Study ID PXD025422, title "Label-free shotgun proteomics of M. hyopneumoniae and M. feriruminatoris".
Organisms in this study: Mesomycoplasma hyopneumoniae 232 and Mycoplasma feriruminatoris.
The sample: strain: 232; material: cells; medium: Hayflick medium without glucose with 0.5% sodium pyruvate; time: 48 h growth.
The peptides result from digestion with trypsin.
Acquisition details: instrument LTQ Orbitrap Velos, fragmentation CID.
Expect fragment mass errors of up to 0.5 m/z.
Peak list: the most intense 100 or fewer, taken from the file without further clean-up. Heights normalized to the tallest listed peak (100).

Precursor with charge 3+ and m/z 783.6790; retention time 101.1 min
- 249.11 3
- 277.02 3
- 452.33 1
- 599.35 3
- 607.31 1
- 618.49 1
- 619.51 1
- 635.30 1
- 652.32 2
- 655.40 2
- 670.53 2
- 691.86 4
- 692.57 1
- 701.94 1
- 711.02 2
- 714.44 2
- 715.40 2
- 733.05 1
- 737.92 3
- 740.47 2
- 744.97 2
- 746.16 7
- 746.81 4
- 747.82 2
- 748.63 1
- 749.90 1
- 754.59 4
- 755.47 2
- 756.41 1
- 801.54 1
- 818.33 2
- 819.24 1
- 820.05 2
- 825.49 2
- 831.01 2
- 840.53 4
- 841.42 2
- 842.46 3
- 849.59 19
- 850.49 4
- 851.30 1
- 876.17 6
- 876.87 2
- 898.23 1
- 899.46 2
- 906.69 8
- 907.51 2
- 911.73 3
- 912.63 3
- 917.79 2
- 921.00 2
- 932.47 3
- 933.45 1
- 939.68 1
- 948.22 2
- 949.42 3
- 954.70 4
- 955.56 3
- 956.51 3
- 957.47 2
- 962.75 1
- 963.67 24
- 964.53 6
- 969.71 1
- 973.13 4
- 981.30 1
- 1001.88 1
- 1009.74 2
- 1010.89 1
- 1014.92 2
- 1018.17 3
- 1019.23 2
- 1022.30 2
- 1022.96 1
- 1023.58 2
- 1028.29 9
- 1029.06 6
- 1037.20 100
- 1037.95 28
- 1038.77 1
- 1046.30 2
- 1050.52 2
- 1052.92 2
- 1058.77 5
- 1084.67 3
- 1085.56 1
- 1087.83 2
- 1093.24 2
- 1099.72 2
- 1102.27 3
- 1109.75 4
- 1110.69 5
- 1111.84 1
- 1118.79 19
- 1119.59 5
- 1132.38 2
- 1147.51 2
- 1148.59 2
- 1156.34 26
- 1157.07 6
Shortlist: none found
Measured neutral mass: 2348.015 Da